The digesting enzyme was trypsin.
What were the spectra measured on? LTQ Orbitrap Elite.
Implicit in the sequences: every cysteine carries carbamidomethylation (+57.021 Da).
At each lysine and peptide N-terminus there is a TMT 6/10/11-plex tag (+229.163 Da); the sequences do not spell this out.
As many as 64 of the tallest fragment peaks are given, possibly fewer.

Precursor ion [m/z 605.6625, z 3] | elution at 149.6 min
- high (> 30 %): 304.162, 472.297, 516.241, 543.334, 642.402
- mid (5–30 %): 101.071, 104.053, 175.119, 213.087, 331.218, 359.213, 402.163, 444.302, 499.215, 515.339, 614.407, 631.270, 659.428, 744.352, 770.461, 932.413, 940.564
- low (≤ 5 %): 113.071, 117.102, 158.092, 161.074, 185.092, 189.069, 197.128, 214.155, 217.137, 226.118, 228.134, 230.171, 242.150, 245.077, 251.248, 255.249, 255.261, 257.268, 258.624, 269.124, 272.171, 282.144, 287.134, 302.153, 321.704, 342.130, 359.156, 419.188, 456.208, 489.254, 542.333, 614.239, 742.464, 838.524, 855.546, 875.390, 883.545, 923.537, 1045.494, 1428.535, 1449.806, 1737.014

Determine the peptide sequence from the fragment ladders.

Precursor m/z 605.6625 at 3+ works out to 1813.966 Da neutral mass.

From the C-terminus, the y series, with water plus one proton (19.018) as its origin:
y1 175.119: +156.101 = R
y2 304.162: +129.043 = E
y3 419.188: +115.026 = D
y4 516.241: +97.053 = P
y5 631.270: +115.029 = D
y6 744.352: +113.082 = L/I
y7 875.390: +131.038 = M
y8 932.413: +57.023 = G
y9 1045.494: +113.081 = L/I
Last y -> MH+ (whole peptide): 769.48 = a gap, not read here

b ladder as read from the N-terminus, with a proton (1.007) as the base:
b1 359.213: +358.206 = E with the terminal +229.16
b2 472.297: +113.084 = L/I
b3 543.334: +71.037 = A
b4 642.402: +99.068 = V
b5 770.461: +128.059 = Q
b6 883.545: +113.084 = L/I
b7 940.564: +57.019 = G

The assignment is ELAVQLGMLDPDER, and calculation gives its mass as 1813.945 Da. Telling L from I takes more than these masses.

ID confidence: highly likely, 90%
Peak annotations: 543.334 [b3], 516.241 [y4], 304.162 [y2], 642.402 [b4], 472.297 [b2], 770.461 [b5], 359.213 [b1], 932.413 [y8], 175.119 [y1], 499.215 [y4-NH3], 101.071 [Imm-Q], 515.339 [a3], 744.352 [y6], 940.564 [b7], 614.407 [a4], 104.053 [Imm-M], 331.218 [a1], 213.087 [DP internal], 402.163 [y3-NH3], 631.270 [y5], 444.302 [a2], 1045.494 [y9], 742.464 [a5], 287.134 [y2-NH3], 875.390 [y7], 419.188 [y3], 230.171 [whole tag], 342.130 [PDE internal], 883.545 [b6], 185.092 [DP-CO internal], 258.624 [y4^2+], 161.074 [GM-CO internal], 158.092 [y1-NH3], 923.537 [b7-NH3], 245.077 [DE internal], 855.546 [a6], 614.239 [y5-NH3], 189.069 [GM internal], 242.150 [QL internal], 302.153 [LGM internal], 228.134 [VQ internal], 214.155 [QL-CO internal]